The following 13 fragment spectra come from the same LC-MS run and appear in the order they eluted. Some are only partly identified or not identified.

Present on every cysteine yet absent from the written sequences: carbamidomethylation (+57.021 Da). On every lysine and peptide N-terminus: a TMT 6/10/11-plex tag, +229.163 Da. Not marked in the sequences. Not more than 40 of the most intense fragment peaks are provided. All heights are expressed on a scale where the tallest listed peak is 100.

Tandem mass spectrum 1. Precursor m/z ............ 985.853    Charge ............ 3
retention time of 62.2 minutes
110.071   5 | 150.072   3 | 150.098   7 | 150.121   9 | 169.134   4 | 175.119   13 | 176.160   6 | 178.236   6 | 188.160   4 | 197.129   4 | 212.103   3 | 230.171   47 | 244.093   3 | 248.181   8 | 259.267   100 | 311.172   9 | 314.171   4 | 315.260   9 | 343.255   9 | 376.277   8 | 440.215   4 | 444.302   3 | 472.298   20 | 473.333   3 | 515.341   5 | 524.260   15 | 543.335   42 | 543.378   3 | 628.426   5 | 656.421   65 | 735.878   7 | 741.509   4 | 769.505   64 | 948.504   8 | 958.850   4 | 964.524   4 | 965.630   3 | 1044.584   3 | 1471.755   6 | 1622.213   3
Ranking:
* IEALLPVNEQM[Oxidation]PNESYKPHDR at M+1 (prob. 95%)
Formula: C124[13C]8H210N32[15N]2O40S | Cleavages seen: 10 of 20 | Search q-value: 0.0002 | Source protein: Transcription termination/antitermination protein NusA (nusA, P32727)
Labelled peaks:
- 110.071: imm H
- 169.134: internal PV-CO
- 175.119: y1
- 197.129: internal PV
- 212.103: internal PN
- 230.171: cleaved tag
- 244.093: internal NE
- 311.172: internal PVN
- 314.171: internal EAL
- 315.260: a1
- 343.255: b1
- 440.215: internal PVNE
- 444.302: a2
- 472.298: b2
- 515.341: a3
- 524.260: y4
- 543.335: b3
- 628.426: a4
- 656.421: b4
- 741.509: a5
- 769.505: b5
- 948.504: internal PNESYK
- 965.630: b7
- 1044.584: y6
- 1471.755: y10

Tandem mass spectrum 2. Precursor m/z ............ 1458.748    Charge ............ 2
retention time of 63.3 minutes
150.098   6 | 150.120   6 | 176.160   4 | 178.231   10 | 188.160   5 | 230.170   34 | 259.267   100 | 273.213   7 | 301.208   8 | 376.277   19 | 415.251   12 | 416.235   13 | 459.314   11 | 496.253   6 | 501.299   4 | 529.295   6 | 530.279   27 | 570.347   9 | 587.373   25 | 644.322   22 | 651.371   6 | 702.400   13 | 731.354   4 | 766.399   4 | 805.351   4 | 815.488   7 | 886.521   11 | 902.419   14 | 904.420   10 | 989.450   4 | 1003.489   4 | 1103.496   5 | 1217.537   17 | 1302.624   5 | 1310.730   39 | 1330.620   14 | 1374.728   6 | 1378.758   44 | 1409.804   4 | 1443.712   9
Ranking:
* AN[Deamidated]NNSGNSNNLLVPGAAQAIDQM[Oxidation]K (prob. 50%)
* ANN[Deamidated]NSGNSNNLLVPGAAQAIDQM[Oxidation]K (prob. 30%)
* ANNN[Deamidated]SGNSNNLLVPGAAQAIDQM[Oxidation]K (prob. 15%)
Source protein: Small, acid-soluble spore protein A (sspA, P04831)
Labelled peaks under the best match:
- 230.170: cleaved tag
- 273.213: a1
- 301.208: b1
- 376.277: y1
- 416.235: b2
- 459.314: y2-CH4SO
- 496.253: internal PGAAQA
- 530.279: b3
- 587.373: y3-CH4SO
- 644.322: b4
- 651.371: y3
- 702.400: y4-CH4SO
- 731.354: b5
- 766.399: y4
- 815.488: y5-CH4SO
- 886.521: y6-CH4SO
- 902.419: b7
- 989.450: b8
- 1103.496: b9
- 1217.537: b10
- 1302.624: a11
- 1310.730: y11-CH4SO
- 1330.620: b11
- 1374.728: y11
- 1409.804: y12-CH4SO
- 1443.712: b12

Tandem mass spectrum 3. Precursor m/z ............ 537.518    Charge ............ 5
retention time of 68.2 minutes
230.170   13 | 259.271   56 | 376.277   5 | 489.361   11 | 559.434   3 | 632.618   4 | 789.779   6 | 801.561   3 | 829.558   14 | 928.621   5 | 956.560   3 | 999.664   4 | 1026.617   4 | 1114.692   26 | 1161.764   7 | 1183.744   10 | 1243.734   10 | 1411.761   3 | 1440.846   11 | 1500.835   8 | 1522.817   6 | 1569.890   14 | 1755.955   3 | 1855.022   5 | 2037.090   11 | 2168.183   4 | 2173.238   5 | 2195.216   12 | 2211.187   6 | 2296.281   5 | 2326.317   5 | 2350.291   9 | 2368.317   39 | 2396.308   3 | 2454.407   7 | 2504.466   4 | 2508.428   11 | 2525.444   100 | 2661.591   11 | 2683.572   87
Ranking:
* KLEVADEAADKVTDLK + a sodium ion in place of a proton (+21.982 Da) (site open) (prob. 90%)
Source protein: Probable spore germination lipoprotein YhcN (yhcN, P54598)
Labelled peaks:
- 230.170: cleaved tag
- 376.277: y1
- 489.361: y2
- 559.434: a1
- 801.561: a3
- 829.558: b3
- 928.621: b4
- 999.664: b5
- 1114.692: b6
- 1161.764: y6
- 1243.734: b7
- 1440.846: y9
- 1522.817: b10
- 1569.890: y10
- 1755.955: y12
- 1855.022: y13
- 2195.216: b14
- 2683.572: precursor

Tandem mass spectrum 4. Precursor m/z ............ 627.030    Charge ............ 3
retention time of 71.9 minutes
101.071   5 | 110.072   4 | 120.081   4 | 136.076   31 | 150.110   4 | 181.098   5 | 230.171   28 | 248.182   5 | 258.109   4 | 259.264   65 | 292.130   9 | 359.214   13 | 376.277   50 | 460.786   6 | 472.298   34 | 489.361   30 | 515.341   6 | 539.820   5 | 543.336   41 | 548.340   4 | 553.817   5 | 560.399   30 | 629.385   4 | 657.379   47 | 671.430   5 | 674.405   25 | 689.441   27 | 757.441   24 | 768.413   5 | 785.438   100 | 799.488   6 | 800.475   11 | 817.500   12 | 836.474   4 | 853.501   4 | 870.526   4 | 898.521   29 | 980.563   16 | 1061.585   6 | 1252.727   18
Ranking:
* ELANQIYQEALK at M+1 (prob. 99%)
Formula: C79[13C]8H142N18[15N]2O25 | Cleavages seen: 11 of 11 | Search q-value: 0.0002 | Source protein: DEAD-box ATP-dependent RNA helicase CshB (cshB, P54475)
Labelled peaks:
- 101.071: imm Q
- 136.076: imm Y
- 230.171: cleaved tag
- 258.109: internal QE
- 292.130: internal YQ
- 359.214: b1
- 376.277: y1
- 472.298: b2
- 489.361: y2
- 515.341: a3
- 543.336: b3
- 560.399: y3
- 629.385: a4
- 657.379: b4
- 671.430: y4-H2O
- 689.441: y4
- 757.441: a5
- 768.413: b5-NH3
- 785.438: b5
- 799.488: y5-H2O
- 800.475: y5-NH3
- 817.500: y5
- 870.526: a6
- 898.521: b6
- 980.563: y6
- 1061.585: b7

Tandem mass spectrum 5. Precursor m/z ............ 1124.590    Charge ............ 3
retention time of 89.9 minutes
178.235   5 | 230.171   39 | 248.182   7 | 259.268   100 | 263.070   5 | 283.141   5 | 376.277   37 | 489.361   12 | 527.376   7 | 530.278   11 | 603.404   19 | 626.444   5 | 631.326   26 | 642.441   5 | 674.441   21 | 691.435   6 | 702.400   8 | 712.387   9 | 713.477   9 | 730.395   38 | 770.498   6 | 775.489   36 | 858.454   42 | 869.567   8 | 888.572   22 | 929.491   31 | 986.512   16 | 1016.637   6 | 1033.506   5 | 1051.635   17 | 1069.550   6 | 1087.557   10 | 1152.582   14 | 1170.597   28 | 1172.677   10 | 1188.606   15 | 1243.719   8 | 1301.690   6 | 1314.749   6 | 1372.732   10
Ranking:
* N[Deamidated]GQTVQAGTTIAQTIDM[Oxidation]DNLYITANIK at M+2 (prob. 85%)
Formula: C139[13C]8H243N35[15N]2O50S | Cleavages seen: 17 of 26 | Source protein: Putative efflux system component YhbJ (yhbJ, O31593)
Labelled peaks:
- 230.171: cleaved tag
- 263.070: internal DM[Oxidation]
- 376.277: y1
- 489.361: y2
- 530.278: b3
- 603.404: y3
- 631.326: b4
- 674.441: y4
- 702.400: a5
- 712.387: b5-H2O
- 730.395: b5
- 775.489: y5
- 858.454: b6
- 888.572: y6
- 929.491: b7
- 986.512: b8
- 1051.635: y7
- 1069.550: b9-H2O
- 1087.557: b9
- 1170.597: b10-H2O
- 1188.606: b10
- 1301.690: b11
- 1372.732: b12

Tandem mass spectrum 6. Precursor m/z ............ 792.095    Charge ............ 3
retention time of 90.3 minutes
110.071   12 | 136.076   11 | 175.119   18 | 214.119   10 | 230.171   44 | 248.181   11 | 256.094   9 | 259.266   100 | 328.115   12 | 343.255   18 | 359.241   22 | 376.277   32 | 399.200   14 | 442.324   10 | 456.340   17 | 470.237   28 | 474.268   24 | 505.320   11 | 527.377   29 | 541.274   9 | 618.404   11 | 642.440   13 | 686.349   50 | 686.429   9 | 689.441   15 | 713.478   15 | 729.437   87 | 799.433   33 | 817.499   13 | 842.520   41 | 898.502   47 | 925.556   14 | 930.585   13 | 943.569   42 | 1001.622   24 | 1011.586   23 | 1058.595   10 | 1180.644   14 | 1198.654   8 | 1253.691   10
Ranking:
* LIASDLTN[Deamidated]GTM[Oxidation]IVLPDDLAR (prob. 98%)
Formula: C100[13C]4H177N24[15N]O35S | Cleavages seen: 14 of 19 | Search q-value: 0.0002 | Source protein: Uncharacterized protein YqhO (yqhO, P54513)
Labelled peaks:
- 175.119: y1
- 230.171: cleaved tag
- 328.115: internal PDD
- 343.255: b1
- 359.241: y3
- 456.340: b2
- 474.268: y4
- 527.377: b3
- 686.349: y6
- 729.437: b5
- 799.433: y7
- 842.520: b6
- 898.502: y8
- 925.556: b7-H2O
- 943.569: b7
- 1011.586: y9
- 1058.595: b8
- 1198.654: b10-H2O

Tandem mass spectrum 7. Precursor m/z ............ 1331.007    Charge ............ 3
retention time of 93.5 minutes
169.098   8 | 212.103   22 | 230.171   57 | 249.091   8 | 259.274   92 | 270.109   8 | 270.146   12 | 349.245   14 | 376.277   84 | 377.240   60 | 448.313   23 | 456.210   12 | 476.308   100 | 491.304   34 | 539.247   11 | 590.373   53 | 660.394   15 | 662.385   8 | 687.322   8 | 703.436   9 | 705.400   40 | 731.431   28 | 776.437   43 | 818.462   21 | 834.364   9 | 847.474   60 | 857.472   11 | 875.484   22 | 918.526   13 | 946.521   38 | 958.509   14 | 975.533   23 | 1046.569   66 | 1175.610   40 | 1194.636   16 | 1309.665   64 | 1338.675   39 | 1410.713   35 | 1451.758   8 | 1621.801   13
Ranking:
* FVPSASGATFDTPNPATGETLM[Oxidation]TLYEAQAADVDK at M+1 (prob. 98%)
Formula: C170[13C]8H275N39[15N]2O60S | Cleavages seen: 22 of 33 | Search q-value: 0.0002 | Source protein: Putative aldehyde dehydrogenase DhaS (dhaS, O34660)
Labelled peaks:
- 169.098: internal PA
- 212.103: internal PN
- 230.171: cleaved tag
- 249.091: internal M[Oxidation]T
- 270.146: internal PAT
- 349.245: a1
- 376.277: y1
- 377.240: b1
- 448.313: a2
- 456.210: internal PATGE
- 476.308: b2
- 491.304: y2
- 590.373: y3
- 660.394: b4
- 703.436: a5
- 705.400: y4
- 731.431: b5
- 776.437: y5
- 818.462: b6
- 847.474: y6
- 857.472: b7-H2O
- 875.484: b7
- 918.526: a8
- 946.521: b8
- 958.509: y7-NH3
- 975.533: y7
- 1046.569: y8
- 1175.610: y9
- 1194.636: b10
- 1309.665: b11
- 1338.675: y10
- 1410.713: b12
- 1451.758: y11
- 1621.801: b14

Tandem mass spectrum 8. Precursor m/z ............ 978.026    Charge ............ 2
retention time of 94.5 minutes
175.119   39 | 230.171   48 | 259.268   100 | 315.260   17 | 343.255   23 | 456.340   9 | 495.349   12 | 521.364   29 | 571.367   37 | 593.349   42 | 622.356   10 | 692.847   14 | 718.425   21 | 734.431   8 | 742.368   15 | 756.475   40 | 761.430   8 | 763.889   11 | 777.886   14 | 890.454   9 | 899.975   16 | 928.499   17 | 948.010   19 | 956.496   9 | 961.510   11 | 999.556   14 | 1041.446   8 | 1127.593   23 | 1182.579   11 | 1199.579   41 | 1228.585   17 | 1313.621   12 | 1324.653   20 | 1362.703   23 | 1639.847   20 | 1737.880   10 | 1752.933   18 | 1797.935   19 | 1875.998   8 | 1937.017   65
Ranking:
* LLDYAEAGDNIGALLR + a sodium ion in place of a proton (+21.982 Da) (site open) (prob. 90%)
Source protein: Elongation factor Tu (tuf, P33166)
Labelled peaks:
- 175.119: y1
- 230.171: cleaved tag
- 315.260: a1
- 343.255: b1
- 456.340: b2
- 571.367: b3
- 692.847: y13++
- 734.431: b4
- 756.475: y7
- 928.499: a6
- 956.496: b6
- 999.556: y10
- 1199.579: b9
- 1313.621: b10

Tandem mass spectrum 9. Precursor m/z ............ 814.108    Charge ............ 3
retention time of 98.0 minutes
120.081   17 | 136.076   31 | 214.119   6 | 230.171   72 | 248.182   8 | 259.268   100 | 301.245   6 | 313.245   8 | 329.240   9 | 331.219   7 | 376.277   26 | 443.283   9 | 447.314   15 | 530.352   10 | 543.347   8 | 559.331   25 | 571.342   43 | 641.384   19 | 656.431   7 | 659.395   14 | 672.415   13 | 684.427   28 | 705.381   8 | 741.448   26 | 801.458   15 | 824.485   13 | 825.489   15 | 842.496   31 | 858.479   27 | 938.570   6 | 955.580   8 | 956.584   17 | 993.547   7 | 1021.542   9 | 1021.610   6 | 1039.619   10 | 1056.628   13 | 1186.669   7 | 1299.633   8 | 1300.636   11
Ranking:
* VNQIGTLTETFDAIEMAK at M+1 (prob. 99%)
Formula: C102[13C]8H181N23[15N]2O34S | Cleavages seen: 10 of 17 | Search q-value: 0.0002 | Source protein: Enolase (eno, P37869)
Labelled peaks:
- 120.081: imm F
- 230.171: cleaved tag
- 301.245: a1
- 329.240: b1
- 376.277: y1
- 443.283: b2
- 447.314: y2
- 543.347: a3
- 571.342: b3
- 656.431: a4
- 684.427: b4
- 741.448: b5
- 824.485: b6-H2O
- 825.489: b6-H2O isotope
- 842.496: b6
- 955.580: b7
- 956.584: b7 isotope
- 1056.628: b8

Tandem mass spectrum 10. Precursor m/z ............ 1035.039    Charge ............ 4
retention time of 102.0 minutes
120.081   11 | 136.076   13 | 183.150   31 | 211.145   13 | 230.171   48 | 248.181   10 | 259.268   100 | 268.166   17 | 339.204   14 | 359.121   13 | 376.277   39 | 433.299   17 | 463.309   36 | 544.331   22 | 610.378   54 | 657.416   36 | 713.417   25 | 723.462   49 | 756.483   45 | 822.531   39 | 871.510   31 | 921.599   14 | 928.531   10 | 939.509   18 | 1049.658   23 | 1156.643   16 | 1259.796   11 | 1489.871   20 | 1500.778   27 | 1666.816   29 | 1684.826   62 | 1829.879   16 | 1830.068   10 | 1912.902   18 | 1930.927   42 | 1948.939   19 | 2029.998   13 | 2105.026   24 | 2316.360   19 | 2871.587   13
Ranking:
* AALNNPEVEVVAVNDLTDAN[Deamidated]M[Oxidation]LAHLLQYDSVHGK at M+1 (prob. 30%)
* AALNNPEVEVVAVN[Deamidated]DLTDAN[Deamidated]M[Oxidation]LAHLLQYDSVHGK (prob. 10%)
* AALNNPEVEVVAVNDLTDANM[Oxidation]LAHLLQ[Deamidated]YDSVHGK at M+1 (prob. 5%)
Labelled peaks under the best match:
- 136.076: imm Y
- 230.171: cleaved tag
- 376.277: y1
- 433.299: y2
- 713.417: b5
- 939.509: b7

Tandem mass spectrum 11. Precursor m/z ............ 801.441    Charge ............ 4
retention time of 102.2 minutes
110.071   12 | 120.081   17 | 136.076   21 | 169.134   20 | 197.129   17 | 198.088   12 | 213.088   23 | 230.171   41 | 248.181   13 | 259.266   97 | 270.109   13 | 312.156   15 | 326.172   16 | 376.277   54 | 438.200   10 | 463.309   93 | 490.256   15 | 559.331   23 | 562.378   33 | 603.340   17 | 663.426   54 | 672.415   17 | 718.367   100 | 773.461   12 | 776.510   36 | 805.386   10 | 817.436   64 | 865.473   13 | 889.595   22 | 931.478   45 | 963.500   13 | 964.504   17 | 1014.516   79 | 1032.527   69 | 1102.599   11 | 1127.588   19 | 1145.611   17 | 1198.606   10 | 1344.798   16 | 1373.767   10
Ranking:
* EMIDVNTIIGDPVETPDGSVILTVSK at M+2 (prob. 99%)
Formula: C135[13C]8H240N30[15N]2O47S | Cleavages seen: 14 of 25 | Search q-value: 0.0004 | Source protein: Uncharacterized spore protein YtfJ (ytfJ, O34806)
Labelled peaks:
- 169.134: internal PV-CO
- 197.129: internal PV
- 213.088: internal DP
- 230.171: cleaved tag
- 270.109: internal GDP
- 312.156: internal DPV
- 326.172: internal PVE
- 376.277: y1
- 463.309: y2
- 490.256: b2
- 562.378: y3
- 603.340: b3
- 663.426: y4
- 718.367: b4
- 776.510: y5
- 817.436: b5
- 889.595: y6
- 931.478: b6
- 1014.516: b7-H2O
- 1032.527: b7
- 1145.611: b8
- 1344.798: y11

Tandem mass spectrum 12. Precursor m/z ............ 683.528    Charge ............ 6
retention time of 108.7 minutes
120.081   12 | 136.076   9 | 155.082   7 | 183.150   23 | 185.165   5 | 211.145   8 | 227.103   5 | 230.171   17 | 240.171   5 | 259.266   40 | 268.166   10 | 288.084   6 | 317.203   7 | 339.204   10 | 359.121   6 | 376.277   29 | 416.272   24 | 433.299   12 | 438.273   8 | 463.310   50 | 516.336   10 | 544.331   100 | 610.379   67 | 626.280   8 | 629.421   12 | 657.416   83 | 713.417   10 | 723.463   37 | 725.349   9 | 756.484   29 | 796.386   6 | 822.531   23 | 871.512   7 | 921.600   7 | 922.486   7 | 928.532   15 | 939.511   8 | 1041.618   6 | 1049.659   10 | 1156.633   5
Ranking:
* SVQLVN[Deamidated]GIDEDM[Oxidation]NSYTVGPIVANGDPIGAVVIFSK at M+2 (prob. 90%)
Formula: C176[13C]8H295N41[15N]2O59S | Cleavages seen: 15 of 34 | Source protein: Stage V sporulation protein T (spoVT, P37554)
Labelled peaks:
- 120.081: imm F
- 136.076: imm Y
- 155.082: internal GP
- 183.150: internal PI-CO
- 211.145: internal PI
- 230.171: cleaved tag
- 268.166: internal GPI
- 317.203: b1
- 339.204: internal PIGA
- 376.277: y1
- 416.272: b2
- 438.273: internal PIGAV
- 463.310: y2
- 516.336: a3
- 544.331: b3
- 610.379: y3
- 629.421: a4
- 657.416: b4
- 723.463: y4
- 756.484: b5
- 822.531: y5
- 871.512: b6
- 921.600: y6
- 928.532: b7
- 1041.618: b8
- 1049.659: y8

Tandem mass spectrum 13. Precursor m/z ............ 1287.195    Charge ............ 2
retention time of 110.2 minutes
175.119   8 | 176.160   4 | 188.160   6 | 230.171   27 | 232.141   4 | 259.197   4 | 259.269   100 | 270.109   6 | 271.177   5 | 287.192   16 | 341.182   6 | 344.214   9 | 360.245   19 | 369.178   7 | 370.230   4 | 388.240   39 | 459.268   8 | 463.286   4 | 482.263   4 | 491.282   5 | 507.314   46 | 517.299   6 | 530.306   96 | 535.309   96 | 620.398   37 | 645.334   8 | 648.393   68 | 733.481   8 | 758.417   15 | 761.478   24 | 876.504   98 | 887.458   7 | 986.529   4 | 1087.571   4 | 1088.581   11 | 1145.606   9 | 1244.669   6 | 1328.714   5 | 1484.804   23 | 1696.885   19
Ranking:
* GTFIIDPDGVIQTVEIN[Deamidated]AGGIGR at M+1 (prob. 90%)
Formula: C111[13C]4H187N28[15N]O37 | Cleavages seen: 18 of 22 | Source protein: Alkyl hydroperoxide reductase C (ahpC, P80239)
Labelled peaks:
- 175.119: y1
- 230.171: cleaved tag
- 232.141: y2
- 259.197: a1
- 270.109: internal PDG
- 287.192: b1
- 360.245: a2
- 369.178: internal PDGV
- 370.230: b2-H2O
- 388.240: b2
- 459.268: y5
- 482.263: internal PDGVI
- 507.314: a3
- 517.299: b3-H2O
- 530.306: y6
- 535.309: b3
- 620.398: a4
- 645.334: y7
- 648.393: b4
- 733.481: a5
- 758.417: y8
- 761.478: b5
- 876.504: b6
- 887.458: y9
- 986.529: y10
- 1087.571: y11
- 1088.581: b8
- 1145.606: b9
- 1244.669: b10
- 1328.714: y13
- 1484.804: y15
- 1696.885: y17

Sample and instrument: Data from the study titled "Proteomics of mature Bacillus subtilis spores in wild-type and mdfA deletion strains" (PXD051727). This one is from Bacillus subtilis PY79. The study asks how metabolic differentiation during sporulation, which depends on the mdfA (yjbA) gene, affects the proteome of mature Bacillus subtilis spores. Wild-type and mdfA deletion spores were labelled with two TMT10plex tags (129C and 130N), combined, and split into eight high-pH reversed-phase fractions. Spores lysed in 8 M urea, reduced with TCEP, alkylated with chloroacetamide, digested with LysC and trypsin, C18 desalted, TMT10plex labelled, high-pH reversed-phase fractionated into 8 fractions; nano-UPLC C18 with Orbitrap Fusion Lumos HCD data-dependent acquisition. Sample conditions: strain: PY79; material: mature spores; extract: high pH reversed-phase peptide fraction; fraction: 4. Digestion of the proteins employed trypsin.